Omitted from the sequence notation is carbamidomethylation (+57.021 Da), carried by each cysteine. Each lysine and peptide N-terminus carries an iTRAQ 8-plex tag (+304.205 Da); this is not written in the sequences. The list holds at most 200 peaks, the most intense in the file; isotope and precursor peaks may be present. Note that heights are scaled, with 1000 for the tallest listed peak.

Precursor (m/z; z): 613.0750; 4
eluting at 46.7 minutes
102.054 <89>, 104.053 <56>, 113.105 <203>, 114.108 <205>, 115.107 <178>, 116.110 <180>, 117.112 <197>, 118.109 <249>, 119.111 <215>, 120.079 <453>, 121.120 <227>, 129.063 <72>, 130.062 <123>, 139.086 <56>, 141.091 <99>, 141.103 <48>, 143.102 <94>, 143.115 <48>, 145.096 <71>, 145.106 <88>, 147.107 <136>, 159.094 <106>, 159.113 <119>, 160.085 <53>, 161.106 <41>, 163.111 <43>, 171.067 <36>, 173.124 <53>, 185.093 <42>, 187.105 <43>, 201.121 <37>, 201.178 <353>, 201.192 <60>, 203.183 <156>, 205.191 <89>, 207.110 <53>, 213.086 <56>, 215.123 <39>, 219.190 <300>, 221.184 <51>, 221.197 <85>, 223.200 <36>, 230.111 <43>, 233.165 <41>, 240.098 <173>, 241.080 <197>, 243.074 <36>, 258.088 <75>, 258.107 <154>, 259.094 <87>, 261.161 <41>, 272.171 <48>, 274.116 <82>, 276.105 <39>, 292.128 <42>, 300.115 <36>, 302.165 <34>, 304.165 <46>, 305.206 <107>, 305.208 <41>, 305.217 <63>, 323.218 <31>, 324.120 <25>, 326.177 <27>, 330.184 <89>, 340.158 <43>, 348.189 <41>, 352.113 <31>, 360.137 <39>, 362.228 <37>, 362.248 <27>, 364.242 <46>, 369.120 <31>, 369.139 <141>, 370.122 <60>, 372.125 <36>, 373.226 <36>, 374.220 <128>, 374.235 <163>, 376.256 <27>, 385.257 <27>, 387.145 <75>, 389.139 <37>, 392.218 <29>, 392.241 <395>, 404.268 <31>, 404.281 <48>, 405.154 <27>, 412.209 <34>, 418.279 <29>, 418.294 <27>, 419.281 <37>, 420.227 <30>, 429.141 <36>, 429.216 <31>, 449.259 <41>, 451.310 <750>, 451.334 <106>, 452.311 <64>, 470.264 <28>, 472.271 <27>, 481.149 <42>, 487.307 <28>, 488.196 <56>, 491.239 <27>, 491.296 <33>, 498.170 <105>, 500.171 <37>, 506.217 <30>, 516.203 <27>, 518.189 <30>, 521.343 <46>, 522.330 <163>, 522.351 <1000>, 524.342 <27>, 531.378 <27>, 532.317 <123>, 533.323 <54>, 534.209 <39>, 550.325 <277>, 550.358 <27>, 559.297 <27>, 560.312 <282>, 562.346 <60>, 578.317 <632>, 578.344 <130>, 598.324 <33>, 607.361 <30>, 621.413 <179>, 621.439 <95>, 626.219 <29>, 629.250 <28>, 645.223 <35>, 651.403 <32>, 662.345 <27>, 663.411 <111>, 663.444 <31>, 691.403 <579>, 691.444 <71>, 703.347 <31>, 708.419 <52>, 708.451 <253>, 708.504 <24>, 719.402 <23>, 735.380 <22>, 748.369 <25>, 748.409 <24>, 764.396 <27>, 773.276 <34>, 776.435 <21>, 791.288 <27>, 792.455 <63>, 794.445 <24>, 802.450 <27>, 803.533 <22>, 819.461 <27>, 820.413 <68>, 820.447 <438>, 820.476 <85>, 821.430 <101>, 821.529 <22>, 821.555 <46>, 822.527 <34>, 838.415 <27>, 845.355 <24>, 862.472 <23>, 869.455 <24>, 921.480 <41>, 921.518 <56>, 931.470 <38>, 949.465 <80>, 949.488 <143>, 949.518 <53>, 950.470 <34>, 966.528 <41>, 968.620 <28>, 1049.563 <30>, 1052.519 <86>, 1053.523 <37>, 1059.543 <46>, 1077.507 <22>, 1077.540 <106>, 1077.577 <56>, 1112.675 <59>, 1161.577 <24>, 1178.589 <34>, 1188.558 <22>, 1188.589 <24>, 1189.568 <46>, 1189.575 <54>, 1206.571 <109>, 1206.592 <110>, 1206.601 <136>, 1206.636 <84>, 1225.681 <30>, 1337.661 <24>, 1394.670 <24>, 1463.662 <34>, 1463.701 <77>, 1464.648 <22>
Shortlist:
1) SWIEEQEMGSFLSVAK | confident, 99%
Modifications: only the fixed ones
Chemical formula: C96[13C]14H173N25[15N]2O33S
Monoisotopic mass: 2448.2820 Da
Precursor mass error: -4.5 ppm
Intensity explained: 50%
Bonds covered: 15 of 15
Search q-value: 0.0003
Stretches of unproven order: none
Explained peaks:
522.351 → y2+
451.310 → y1+
578.317 → b2+
691.403 → b3+
820.447 → b4+
392.241 → b1+
560.312 → b2-H2O+
550.325 → a2+
708.451 → y4+
118.109 → tag reporter
121.120 → tag reporter
119.111 → tag reporter
114.108 → tag reporter
113.105 → tag reporter
117.112 → tag reporter
116.110 → tag reporter
621.413 → y3+
115.107 → tag reporter
240.098 → int. EQ-H2O
258.107 → int. EQ
949.488 → b5+
159.113 → int. SV-CO
663.411 → a3+
1206.592 → b7+
159.094 → imm W
1077.540 → b6+
102.054 → imm E
274.116 → int. GSF-H2O
1463.701 → b10-H2O+
452.311 → y1+ iso1
792.455 → a4+
1112.675 → y8+
104.053 → imm M
1059.543 → b6-H2O+
364.242 → a1+
821.555 → y5+
1189.568 → b7-NH3+
187.105 → int. SV
230.111 → int. EQ-CO
292.128 → int. GSF
348.189 → int. SFL
931.470 → b5-H2O+
201.121 → int. LS
1178.589 → a7+
518.189 → int. EQEM
1225.681 → y9-H2O+
968.620 → y6+
802.450 → b4-H2O+
1188.589 → b7-H2O+
1394.670 → b9+
803.533 → y5-H2O+

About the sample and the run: The biological source of the sample is Mus musculus. An isogenic pair of normal and Ras-transformed NIH-3T3 mouse fibroblasts was used to test how three chemically different Hsp90 inhibitors (geldanamycin, PU-H71, pochoxime A) change the proteome, and whether transformed cells are more sensitive. Cells were treated at IC25 doses or with DMSO for 24 h, and the eight conditions were multiplexed with iTRAQ 8-plex in three biological experiments, each fractionated before LC-MS/MS. Conditions of this sample: material: cultured fibroblast cells; time: 24 h treatment; medium: DMEM with 10% fetal bovine serum; mixed in run: normal NIH-3T3 and Ras-transformed NIH-3T3 cells treated with vehicle (DMSO), geldanamycin, PU-H71 or pochoxime A. Proteins were cut into peptides with trypsin. MS instrument: TripleTOF 5600.